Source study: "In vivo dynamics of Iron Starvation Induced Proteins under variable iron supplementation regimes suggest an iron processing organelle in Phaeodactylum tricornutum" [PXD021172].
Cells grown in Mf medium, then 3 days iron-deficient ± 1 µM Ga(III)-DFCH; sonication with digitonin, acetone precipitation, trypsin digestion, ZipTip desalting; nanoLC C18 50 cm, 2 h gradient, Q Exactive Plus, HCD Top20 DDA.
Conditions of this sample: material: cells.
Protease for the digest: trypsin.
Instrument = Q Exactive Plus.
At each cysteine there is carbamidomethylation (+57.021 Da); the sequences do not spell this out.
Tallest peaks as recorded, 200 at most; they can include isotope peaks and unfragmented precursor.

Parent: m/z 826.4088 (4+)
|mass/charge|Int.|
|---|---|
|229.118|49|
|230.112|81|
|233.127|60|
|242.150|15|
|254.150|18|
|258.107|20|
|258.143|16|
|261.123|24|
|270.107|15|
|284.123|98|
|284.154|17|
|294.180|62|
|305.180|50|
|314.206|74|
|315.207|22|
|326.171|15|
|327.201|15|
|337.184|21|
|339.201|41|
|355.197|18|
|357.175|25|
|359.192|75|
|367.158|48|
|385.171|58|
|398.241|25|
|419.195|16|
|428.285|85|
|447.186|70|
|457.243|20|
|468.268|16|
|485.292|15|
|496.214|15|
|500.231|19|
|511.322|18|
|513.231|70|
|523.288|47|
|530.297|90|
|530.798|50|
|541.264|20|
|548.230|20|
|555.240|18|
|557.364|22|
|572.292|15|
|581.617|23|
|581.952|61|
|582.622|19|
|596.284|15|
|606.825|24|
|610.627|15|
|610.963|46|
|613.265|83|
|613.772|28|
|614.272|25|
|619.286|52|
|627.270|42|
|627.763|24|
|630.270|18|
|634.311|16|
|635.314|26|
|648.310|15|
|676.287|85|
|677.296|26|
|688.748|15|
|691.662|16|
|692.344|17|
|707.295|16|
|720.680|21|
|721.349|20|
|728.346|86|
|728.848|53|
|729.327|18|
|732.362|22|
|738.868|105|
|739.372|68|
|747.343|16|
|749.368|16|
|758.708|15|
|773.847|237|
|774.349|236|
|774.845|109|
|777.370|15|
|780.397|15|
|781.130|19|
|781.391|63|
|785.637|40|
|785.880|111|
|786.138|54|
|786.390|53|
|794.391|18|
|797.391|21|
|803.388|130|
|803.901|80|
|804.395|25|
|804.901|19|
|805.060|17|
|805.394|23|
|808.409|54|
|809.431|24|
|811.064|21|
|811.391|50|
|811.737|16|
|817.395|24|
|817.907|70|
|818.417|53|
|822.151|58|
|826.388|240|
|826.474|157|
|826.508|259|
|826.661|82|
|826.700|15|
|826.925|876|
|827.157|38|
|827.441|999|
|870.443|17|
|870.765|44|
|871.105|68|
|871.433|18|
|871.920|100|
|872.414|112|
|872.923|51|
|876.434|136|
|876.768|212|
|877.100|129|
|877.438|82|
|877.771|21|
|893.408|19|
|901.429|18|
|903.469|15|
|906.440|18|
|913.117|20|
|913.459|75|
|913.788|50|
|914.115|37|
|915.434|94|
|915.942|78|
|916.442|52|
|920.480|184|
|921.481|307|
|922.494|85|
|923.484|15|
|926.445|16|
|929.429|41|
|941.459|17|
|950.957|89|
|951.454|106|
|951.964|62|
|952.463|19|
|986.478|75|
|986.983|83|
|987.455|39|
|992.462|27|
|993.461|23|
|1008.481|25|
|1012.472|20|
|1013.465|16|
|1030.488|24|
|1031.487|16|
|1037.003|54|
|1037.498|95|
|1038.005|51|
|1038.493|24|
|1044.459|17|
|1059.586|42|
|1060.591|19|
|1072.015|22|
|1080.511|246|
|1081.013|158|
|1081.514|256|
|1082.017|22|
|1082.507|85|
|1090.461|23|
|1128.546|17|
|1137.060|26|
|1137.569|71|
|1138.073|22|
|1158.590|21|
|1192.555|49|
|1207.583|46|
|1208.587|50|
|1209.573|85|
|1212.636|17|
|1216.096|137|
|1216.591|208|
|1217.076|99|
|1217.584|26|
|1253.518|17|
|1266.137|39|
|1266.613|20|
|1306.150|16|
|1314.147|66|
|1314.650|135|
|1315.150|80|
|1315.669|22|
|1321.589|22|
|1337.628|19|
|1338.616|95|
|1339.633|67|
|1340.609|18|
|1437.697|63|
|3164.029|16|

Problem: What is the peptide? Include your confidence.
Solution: YPGETQPVGTLSTAASHETSNDATTSLTPGRR, fairly confident, 90%

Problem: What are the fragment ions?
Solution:
m/z 1081.51: y(21)^2 13C2
m/z 1080.51: y(21)^2
m/z 876.77: y(26)^3 13C
m/z 1216.59: y(24)^2 13C
m/z 1081.01: y(21)^2 13C
m/z 1216.10: y(24)^2
m/z 876.43: y(26)^3
m/z 1314.65: y(26)^2 13C
m/z 803.39: y(15)^2
m/z 877.10: y(26)^3 13C2
m/z 872.41: y(16)^2 13C
m/z 951.45: y(18)^2 13C
m/z 738.87: y(14)^2
m/z 871.92: y(16)^2
m/z 284.12: internal-PGE
m/z 1037.50: y(20)^2 13C
m/z 915.43: y(17)^2
m/z 530.30: y(10)^2
m/z 950.96: y(18)^2
m/z 676.29: b(6)
m/z 986.98: y(19)^2 13C
m/z 877.44: y(26)^3 13C3
m/z 230.11: internal-AAS
m/z 1315.15: y(26)^2 13C2
m/z 915.94: y(17)^2 13C
m/z 359.19: internal-GTLS
m/z 986.48: y(19)^2
m/z 513.23: internal-PGETQ
m/z 447.19: b(4)
m/z 739.37: y(14)^2 13C
m/z 1314.15: y(26)^2
m/z 951.96: y(18)^2 13C2
m/z 233.13: a(2)
m/z 822.15: precursor-17^4
m/z 385.17: internal-PGET
m/z 1037.00: y(20)^2
m/z 916.44: y(17)^2 13C2
m/z 1038.01: y(20)^2 13C2
m/z 872.92: y(16)^2 13C2
m/z 530.80: y(10)^2 13C
m/z 811.39: y(24)^3 13C
m/z 1207.58: y(24)-17^2
m/z 1059.59: y(10)
m/z 929.43: b(9)
m/z 785.64: y(31)^4
m/z 1137.06: y(22)^2
m/z 677.30: b(6) 13C
m/z 261.12: b(2)
m/z 1030.49: b(10)
m/z 581.62: y(16)^3
m/z 1072.02: y(21)-17^2
m/z 1082.02: y(21)^2 13C3
m/z 720.68: y(21)^3
m/z 811.06: y(24)^3
m/z 1012.47: b(10)-18
m/z 548.23: b(5)
m/z 952.46: y(18)^2 13C3
m/z 1060.59: y(10) 13C
m/z 355.20: internal-PVGT
m/z 794.39: y(15)-18^2
m/z 906.44: y(17)-18^2
m/z 254.15: internal-PVG
m/z 1128.55: y(22)-17^2
m/z 468.27: y(4)-17
m/z 1031.49: b(10) 13C
m/z 258.14: internal-VGT
m/z 634.31: y(18)^3
m/z 691.66: y(20)^3
m/z 610.63: y(17)^3
m/z 485.29: y(4)